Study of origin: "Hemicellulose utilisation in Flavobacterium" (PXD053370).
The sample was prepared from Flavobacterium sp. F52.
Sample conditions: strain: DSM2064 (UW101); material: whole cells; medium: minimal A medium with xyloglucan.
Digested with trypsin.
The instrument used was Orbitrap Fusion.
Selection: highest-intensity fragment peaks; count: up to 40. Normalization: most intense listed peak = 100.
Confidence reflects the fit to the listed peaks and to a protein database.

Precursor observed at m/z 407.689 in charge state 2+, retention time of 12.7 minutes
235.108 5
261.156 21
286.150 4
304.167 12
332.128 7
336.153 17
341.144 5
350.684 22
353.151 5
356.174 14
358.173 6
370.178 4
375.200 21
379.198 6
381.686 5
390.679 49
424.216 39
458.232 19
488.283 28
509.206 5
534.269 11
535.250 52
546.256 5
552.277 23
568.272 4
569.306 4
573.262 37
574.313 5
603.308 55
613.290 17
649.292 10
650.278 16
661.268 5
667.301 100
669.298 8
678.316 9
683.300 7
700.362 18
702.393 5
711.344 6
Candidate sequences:
#1 FDQYGGK 0.98
Mods: none
Molecular formula: C37H51N9O12
Monoisotopic mass: 813.3657 Da
Residues the ladder does not order: G5-K7
Peaks accounted for:
m/z 261.156: y3 +GGK
m/z 424.216: y4 +Y
m/z 552.277: y5 +Q
m/z 667.301: y6 +D
m/z 535.250: y5-NH3
m/z 649.292: y6-H2O
m/z 650.278: y6-NH3
m/z 235.108: a2